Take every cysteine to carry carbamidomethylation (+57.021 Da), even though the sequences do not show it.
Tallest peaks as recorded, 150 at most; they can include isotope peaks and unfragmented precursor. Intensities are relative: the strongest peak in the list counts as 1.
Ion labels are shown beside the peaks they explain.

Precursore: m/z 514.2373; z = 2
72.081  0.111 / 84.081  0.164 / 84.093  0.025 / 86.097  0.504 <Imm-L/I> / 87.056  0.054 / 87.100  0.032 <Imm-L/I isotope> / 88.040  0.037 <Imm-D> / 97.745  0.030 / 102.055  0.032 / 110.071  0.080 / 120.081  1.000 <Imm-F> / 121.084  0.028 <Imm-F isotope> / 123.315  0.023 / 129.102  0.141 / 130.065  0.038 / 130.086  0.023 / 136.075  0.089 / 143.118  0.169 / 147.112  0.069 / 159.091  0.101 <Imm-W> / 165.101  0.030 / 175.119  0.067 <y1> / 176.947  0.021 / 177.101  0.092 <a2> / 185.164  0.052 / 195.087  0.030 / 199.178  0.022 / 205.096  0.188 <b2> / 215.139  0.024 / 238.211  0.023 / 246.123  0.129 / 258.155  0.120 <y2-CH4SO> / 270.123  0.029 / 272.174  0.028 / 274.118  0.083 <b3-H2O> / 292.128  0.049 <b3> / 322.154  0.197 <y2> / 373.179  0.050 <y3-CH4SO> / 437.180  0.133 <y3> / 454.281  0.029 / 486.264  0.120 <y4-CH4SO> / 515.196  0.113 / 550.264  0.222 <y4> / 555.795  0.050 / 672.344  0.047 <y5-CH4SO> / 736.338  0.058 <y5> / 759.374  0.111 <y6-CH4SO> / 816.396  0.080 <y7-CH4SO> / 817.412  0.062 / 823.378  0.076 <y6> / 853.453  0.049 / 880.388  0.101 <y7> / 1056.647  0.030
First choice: FGSWLDM(+15.99)R (confident, 99%)
Modified residues: oxidation on M7 | Chemical formula: C46H66N12O13S | Theoretical neutral mass: 1026.4593 Da | Error: +0.7 ppm | Share of listed intensity explained: 66% | Bond coverage: 7 of 7 | From protein: SprB (sprB, A1E5U5) | Measured neutral mass: 1026.460 Da | Residues whose order the peaks leave open: none

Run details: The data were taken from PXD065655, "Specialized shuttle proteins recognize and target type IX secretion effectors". The sample was sourced from Flavobacterium johnsoniae. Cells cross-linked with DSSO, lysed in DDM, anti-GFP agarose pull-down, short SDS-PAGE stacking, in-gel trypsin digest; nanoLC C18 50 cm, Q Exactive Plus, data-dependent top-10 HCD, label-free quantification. Protease: trypsin. Spectrometer: Q Exactive Plus. The software merged each recognised isotope cluster into one peak at charge 1.